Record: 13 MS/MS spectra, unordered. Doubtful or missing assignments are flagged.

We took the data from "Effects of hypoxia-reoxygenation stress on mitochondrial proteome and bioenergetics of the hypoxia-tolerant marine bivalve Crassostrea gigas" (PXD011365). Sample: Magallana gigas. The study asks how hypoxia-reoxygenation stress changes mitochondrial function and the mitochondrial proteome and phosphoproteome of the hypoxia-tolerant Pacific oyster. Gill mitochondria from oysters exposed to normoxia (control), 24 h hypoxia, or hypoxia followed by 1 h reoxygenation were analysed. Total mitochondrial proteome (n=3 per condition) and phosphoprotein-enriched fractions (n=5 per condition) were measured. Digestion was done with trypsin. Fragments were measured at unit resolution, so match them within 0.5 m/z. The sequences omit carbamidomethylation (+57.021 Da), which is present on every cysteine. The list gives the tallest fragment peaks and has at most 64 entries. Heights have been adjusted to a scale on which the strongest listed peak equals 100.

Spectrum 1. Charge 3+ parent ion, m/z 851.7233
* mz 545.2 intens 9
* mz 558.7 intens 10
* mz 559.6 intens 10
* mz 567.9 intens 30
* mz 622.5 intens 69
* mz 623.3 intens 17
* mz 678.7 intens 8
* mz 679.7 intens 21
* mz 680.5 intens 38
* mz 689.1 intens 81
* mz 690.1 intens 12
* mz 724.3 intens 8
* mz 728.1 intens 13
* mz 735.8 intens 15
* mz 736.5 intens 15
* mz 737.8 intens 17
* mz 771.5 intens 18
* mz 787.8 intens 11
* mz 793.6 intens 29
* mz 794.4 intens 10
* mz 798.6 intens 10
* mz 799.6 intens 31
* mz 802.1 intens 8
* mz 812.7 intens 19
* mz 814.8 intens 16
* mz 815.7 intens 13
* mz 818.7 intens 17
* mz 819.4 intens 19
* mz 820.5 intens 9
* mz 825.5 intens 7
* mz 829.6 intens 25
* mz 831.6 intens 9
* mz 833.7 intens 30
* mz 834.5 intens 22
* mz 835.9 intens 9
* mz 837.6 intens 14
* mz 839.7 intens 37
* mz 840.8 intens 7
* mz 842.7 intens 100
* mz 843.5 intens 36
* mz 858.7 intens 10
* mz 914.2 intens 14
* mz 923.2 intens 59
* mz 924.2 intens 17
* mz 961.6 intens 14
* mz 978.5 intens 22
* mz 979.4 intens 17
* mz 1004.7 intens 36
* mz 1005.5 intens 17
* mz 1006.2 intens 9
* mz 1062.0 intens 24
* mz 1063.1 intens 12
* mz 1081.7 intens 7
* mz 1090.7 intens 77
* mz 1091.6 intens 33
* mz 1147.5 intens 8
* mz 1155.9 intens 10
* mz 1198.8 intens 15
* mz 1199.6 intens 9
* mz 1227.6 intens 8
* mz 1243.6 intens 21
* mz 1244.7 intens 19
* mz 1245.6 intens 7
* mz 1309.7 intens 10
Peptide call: none found

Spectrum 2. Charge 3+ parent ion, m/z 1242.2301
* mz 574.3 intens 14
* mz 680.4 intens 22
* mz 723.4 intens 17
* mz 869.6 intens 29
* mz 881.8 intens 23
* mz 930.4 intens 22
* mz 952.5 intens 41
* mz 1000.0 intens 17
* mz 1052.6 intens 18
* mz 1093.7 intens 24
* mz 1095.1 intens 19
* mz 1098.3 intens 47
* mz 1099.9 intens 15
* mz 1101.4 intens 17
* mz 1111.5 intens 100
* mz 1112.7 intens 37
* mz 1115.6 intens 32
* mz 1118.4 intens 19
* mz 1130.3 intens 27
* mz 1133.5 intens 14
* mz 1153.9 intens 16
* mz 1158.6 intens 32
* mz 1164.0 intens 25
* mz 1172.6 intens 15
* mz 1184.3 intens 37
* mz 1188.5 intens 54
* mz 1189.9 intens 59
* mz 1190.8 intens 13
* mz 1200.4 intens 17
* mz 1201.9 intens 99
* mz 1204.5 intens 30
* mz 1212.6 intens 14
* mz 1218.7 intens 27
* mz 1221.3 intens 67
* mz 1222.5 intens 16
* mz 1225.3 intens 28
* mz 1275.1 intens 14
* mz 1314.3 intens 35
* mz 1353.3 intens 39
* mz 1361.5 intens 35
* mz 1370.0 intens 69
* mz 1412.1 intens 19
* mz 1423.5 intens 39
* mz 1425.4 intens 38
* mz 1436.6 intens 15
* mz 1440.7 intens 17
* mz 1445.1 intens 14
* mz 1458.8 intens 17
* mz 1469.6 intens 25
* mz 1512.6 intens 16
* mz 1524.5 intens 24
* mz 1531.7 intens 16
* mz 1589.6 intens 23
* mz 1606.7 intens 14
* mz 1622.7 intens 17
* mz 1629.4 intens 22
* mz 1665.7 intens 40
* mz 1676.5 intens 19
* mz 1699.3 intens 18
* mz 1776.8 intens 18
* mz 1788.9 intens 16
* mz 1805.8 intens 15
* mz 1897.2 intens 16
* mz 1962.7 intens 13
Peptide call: no confident match

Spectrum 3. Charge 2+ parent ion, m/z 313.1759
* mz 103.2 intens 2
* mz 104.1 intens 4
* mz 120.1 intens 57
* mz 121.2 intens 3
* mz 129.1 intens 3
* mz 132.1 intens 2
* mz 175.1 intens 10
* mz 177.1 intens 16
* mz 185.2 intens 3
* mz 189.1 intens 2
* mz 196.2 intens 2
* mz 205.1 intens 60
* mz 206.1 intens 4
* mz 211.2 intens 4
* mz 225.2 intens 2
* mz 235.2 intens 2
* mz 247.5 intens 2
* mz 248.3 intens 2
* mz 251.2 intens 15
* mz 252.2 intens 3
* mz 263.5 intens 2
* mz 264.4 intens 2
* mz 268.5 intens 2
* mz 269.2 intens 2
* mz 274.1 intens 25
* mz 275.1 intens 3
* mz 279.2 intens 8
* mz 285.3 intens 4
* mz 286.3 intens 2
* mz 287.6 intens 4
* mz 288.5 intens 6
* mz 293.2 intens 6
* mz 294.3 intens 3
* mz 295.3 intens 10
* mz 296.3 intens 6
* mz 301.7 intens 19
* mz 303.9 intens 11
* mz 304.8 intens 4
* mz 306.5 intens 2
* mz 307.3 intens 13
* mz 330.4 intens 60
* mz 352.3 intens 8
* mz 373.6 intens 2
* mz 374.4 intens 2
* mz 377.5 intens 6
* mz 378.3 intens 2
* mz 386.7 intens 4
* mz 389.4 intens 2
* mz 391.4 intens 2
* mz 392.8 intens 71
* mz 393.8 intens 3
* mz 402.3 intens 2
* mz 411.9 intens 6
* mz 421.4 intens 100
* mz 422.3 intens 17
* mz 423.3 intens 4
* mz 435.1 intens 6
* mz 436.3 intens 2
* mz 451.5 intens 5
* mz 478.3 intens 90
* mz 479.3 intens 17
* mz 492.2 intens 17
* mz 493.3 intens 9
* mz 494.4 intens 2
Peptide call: no confident match

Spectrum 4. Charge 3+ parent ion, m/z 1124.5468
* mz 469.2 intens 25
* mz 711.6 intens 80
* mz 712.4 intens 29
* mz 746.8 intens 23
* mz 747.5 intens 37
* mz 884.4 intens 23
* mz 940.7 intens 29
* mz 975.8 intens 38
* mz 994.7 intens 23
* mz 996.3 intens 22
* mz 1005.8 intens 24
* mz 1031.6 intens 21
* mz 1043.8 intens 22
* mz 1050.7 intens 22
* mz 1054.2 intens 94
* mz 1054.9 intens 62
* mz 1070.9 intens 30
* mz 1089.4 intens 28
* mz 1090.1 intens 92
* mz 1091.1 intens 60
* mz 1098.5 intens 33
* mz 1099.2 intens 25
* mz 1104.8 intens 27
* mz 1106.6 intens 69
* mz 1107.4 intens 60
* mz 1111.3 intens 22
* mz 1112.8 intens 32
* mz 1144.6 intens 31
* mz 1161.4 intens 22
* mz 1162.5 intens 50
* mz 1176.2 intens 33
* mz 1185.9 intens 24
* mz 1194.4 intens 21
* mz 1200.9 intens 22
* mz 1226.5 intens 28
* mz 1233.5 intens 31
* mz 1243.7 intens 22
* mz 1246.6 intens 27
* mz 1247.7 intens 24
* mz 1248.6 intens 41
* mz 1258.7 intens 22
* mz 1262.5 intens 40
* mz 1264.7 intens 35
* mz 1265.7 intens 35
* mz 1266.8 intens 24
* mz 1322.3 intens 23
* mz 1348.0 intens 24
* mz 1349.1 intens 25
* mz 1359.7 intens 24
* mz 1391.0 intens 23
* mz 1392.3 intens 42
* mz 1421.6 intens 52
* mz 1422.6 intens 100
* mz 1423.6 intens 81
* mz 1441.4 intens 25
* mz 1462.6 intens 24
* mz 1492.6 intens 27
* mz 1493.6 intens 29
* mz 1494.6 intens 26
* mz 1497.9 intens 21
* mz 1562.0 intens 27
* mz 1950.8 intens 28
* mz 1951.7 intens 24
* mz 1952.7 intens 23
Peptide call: no reliable match

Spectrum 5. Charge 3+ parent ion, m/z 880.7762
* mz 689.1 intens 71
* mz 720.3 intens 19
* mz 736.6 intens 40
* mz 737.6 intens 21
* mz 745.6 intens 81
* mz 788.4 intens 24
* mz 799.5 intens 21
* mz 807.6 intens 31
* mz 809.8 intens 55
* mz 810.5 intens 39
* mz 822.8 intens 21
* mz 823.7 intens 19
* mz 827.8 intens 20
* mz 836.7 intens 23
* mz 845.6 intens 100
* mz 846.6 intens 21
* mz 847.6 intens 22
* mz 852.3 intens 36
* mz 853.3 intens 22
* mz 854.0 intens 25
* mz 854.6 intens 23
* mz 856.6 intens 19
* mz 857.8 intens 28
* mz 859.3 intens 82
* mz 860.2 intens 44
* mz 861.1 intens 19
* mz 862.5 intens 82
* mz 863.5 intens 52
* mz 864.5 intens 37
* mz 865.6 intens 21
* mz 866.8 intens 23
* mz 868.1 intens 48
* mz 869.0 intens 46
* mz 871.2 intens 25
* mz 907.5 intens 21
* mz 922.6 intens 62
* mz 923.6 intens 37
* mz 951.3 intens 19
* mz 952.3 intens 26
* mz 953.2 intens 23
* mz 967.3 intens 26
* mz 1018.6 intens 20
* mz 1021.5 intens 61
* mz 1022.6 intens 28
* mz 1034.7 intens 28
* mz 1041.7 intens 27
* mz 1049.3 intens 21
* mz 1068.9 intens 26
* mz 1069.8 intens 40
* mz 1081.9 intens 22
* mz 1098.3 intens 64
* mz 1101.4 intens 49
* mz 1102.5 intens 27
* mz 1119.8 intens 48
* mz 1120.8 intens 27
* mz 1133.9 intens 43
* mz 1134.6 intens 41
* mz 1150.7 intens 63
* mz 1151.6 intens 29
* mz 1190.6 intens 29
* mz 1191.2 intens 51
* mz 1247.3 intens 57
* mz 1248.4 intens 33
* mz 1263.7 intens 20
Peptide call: not identified

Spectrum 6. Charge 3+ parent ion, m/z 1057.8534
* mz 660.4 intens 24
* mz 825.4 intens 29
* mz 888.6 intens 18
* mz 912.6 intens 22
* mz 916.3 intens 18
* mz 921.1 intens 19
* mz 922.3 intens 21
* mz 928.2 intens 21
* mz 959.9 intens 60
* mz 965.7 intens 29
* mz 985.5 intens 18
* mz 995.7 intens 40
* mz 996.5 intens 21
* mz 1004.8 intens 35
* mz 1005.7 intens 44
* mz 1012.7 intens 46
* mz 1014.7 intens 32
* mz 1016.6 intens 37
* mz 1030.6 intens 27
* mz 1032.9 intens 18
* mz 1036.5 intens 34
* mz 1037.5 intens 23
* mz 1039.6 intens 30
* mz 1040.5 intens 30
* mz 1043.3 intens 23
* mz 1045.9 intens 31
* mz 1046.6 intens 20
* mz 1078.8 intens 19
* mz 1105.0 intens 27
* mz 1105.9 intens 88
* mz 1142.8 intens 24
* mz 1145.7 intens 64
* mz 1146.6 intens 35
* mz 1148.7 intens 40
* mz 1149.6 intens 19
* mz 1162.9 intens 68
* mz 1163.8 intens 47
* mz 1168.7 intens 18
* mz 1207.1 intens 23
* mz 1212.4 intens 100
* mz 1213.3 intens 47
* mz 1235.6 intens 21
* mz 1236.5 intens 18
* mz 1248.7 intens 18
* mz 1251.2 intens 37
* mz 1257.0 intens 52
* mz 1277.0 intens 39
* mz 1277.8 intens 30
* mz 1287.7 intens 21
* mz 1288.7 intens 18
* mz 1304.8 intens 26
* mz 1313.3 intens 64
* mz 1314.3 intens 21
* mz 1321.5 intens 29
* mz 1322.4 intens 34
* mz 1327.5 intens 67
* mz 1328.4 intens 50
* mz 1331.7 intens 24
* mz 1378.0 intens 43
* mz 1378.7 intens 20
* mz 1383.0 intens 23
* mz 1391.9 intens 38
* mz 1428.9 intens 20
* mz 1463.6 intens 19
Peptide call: unidentified

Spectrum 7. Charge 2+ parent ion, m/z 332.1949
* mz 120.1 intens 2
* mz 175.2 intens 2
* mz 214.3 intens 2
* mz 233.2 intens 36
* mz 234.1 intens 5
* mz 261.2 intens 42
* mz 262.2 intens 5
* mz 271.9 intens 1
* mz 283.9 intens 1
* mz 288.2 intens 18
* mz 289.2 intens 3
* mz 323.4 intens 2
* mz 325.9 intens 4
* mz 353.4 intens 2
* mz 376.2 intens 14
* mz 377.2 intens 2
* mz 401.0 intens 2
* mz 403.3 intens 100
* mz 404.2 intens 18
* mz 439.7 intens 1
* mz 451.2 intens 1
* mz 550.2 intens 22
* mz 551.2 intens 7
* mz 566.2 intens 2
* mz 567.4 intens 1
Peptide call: unidentified

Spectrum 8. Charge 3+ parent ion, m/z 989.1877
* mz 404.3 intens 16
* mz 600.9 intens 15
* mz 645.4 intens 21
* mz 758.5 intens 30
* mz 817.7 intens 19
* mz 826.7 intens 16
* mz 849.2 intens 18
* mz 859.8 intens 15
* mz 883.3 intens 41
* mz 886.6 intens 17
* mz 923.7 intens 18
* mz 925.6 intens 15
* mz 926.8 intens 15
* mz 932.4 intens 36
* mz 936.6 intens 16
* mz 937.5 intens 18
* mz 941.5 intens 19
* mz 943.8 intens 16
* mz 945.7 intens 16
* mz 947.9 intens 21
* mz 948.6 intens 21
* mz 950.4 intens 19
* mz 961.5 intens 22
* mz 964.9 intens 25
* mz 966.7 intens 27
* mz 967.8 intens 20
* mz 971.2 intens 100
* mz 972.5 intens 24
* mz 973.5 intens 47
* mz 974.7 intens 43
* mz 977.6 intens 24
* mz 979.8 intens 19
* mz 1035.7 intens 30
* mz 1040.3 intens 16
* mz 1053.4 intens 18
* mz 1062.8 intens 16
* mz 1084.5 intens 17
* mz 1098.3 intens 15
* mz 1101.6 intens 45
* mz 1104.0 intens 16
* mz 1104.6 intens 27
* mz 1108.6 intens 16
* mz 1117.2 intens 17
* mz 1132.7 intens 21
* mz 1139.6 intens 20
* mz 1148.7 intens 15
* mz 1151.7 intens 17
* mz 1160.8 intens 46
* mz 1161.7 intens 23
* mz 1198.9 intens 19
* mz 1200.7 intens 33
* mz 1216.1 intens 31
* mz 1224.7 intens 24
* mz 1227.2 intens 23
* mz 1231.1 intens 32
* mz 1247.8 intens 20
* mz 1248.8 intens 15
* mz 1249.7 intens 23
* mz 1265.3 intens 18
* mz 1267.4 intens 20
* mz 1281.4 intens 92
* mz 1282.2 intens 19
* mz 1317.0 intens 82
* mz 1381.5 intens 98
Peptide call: LQVEHTVTEEVTGIDLVQSQIQIAEGK with an M+1 precursor, strong
PTMs: none
Explained peaks: 404.3 -> y4, 600.9 -> y11^2, 645.4 -> y6, 758.5 -> y7, 883.3 -> b16^2, 886.6 -> y8, 923.7 -> b17-H2O^2, 932.4 -> b17^2, 964.9 -> y18^2, 973.5 -> y9, 1040.3 -> b19^2, 1084.5 -> y10-NH3, 1101.6 -> y10, 1104.0 -> b20^2, 1151.7 -> b21-H2O^2, 1160.8 -> b21^2, 1200.7 -> y11, 1224.7 -> b22^2, 1281.4 -> b23^2, 1317.0 -> b24^2, 1381.5 -> b25^2

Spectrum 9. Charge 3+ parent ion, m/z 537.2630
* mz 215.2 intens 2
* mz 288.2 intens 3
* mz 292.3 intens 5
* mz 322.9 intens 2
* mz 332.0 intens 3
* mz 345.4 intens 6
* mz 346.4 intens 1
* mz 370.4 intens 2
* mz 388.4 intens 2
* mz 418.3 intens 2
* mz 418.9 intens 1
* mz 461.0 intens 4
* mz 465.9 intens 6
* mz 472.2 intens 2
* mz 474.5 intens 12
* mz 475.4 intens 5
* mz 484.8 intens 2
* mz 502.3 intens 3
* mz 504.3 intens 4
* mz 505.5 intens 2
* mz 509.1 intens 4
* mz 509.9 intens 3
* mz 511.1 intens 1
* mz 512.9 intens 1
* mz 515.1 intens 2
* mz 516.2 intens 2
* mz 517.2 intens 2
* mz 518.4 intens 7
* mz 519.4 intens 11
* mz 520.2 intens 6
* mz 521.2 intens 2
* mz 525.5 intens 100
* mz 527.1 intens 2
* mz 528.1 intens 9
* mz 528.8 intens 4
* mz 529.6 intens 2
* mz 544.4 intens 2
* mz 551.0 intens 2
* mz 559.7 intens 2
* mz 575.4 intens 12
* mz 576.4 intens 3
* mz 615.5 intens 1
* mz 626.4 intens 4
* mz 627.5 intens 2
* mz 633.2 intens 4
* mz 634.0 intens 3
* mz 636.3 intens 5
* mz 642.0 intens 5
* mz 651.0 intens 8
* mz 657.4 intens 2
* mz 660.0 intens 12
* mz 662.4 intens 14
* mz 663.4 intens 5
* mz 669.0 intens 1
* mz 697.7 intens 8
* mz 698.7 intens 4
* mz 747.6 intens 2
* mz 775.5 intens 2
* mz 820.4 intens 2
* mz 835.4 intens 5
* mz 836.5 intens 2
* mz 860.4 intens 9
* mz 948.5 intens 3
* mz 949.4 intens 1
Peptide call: unknown

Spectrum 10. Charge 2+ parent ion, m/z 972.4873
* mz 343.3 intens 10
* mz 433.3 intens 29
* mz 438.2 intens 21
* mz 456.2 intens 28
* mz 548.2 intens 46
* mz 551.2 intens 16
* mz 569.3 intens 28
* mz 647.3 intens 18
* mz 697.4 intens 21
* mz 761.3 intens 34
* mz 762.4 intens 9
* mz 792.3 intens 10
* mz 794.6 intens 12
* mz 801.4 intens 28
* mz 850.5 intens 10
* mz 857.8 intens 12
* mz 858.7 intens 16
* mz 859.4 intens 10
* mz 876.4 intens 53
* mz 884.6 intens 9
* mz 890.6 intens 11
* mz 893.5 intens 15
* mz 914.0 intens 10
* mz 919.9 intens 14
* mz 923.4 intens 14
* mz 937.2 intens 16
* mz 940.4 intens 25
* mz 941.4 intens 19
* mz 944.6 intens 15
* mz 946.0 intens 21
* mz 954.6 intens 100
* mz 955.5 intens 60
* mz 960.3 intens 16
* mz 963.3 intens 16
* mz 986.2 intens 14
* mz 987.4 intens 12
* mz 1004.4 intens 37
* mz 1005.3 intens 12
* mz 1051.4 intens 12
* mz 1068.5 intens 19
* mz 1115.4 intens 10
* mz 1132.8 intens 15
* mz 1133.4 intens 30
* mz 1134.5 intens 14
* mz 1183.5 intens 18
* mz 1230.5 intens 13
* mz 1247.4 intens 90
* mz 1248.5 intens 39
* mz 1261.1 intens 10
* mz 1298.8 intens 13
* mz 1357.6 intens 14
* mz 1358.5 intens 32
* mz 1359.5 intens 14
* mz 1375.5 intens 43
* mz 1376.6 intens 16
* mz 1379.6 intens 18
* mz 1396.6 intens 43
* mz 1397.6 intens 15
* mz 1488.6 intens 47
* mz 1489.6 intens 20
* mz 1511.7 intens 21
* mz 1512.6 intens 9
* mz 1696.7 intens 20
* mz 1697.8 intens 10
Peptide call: no peptide assigned

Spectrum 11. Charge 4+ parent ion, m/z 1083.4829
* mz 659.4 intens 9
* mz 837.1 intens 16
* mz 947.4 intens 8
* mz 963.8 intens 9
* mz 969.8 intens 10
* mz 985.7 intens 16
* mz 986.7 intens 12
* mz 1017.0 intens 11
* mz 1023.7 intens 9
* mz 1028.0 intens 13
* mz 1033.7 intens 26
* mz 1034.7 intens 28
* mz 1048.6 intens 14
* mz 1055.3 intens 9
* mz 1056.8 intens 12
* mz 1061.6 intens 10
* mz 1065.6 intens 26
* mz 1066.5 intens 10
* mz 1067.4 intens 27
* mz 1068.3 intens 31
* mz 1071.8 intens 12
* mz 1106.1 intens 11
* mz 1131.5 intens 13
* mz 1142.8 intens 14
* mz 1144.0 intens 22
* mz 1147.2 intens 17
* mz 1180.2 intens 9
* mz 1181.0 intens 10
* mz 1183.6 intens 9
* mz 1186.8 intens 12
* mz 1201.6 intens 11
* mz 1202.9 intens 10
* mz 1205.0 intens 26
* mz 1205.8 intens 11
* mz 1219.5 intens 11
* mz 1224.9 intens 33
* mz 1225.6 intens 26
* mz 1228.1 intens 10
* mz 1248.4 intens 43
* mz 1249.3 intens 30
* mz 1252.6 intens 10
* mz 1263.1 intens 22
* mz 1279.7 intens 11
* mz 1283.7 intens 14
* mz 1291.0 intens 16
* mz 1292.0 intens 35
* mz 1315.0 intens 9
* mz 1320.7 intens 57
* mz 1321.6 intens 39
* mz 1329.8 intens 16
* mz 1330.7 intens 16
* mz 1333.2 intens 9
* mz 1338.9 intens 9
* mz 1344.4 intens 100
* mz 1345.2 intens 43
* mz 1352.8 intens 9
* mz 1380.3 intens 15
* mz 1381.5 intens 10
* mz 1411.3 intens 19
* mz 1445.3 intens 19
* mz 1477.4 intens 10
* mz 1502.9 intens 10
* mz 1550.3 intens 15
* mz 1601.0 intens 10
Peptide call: not identified

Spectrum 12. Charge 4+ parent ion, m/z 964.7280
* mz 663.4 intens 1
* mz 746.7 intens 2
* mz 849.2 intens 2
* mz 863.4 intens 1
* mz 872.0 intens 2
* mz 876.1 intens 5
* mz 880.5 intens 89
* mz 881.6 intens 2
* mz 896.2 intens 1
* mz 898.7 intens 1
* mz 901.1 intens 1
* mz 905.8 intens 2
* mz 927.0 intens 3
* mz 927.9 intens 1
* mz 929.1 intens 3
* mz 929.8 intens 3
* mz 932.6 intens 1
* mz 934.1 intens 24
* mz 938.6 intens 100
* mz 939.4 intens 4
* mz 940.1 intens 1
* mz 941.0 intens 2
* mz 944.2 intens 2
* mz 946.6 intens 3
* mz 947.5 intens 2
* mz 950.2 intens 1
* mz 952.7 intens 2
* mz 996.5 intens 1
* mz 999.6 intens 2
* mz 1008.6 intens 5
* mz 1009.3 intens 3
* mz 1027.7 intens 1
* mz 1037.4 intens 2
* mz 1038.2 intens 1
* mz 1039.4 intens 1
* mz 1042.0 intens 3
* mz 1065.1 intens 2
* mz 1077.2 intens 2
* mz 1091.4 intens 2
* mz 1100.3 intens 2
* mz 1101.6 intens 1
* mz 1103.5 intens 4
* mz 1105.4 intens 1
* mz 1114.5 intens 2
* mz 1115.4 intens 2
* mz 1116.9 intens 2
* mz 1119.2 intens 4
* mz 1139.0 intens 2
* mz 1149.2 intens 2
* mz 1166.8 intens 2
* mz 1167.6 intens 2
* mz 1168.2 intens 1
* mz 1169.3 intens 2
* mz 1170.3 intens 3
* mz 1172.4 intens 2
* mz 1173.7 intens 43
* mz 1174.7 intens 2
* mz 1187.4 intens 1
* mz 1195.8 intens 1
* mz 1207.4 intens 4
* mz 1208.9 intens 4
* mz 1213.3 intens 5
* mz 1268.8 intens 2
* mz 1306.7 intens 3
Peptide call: not identified

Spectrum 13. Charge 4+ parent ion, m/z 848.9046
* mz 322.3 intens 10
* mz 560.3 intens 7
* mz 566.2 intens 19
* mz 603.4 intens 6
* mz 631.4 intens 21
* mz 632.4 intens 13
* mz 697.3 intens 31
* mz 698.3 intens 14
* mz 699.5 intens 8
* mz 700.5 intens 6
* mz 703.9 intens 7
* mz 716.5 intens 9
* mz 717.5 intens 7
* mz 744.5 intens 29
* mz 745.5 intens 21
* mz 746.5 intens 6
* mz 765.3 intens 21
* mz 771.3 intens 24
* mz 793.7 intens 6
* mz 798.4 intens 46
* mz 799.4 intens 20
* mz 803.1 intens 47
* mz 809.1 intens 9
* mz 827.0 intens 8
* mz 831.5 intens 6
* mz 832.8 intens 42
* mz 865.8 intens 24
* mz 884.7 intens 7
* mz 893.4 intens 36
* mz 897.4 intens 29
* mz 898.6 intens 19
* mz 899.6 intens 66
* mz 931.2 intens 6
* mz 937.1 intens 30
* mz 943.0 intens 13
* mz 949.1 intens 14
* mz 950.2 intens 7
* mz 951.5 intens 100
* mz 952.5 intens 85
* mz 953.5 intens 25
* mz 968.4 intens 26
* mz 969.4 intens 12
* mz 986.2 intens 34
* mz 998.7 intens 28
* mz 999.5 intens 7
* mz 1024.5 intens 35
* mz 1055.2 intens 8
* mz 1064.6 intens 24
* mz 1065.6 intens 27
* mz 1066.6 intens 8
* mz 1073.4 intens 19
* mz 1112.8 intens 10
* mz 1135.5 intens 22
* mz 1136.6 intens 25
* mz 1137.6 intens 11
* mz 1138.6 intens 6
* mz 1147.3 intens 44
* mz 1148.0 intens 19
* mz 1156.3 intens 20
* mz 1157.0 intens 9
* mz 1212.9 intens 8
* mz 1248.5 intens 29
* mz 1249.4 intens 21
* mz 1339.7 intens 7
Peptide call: unidentified